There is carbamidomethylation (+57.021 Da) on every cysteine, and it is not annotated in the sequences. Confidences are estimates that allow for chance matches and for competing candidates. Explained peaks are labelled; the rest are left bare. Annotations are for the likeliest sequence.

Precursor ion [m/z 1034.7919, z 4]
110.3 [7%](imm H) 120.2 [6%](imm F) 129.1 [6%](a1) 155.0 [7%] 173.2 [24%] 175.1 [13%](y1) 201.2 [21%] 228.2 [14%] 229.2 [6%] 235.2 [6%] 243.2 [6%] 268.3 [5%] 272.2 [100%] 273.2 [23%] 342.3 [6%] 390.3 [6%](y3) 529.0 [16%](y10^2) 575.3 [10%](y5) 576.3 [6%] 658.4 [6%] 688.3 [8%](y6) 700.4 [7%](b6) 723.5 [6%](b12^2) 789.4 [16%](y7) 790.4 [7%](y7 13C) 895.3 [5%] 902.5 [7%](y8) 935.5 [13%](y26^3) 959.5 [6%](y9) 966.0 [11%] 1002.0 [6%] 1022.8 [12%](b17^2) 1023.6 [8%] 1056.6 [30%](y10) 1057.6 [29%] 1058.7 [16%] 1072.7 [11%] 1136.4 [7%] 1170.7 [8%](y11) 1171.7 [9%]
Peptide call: RPVSM[Oxidation]LFQENNLFSHLNVQQNIGLGLNPGLTLNASQR, probability 0.90
PTMs: oxidation on M5; Chemical formula: C180H291N55O55S; Explained intensity: 36%; Backbone bonds with an ion: 13 of 36; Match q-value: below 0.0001; Precursor neutral mass: 4135.138 Da

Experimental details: Recorded for this sample: organism: Salmonella enterica serovar Typhimurium; material: cells; medium: M9CA medium with glucose. Peptides were generated by digestion with trypsin. The experiment used Orbitrap Fusion Lumos as its mass spectrometer. The fragment scans are low resolution (about ±0.5 m/z).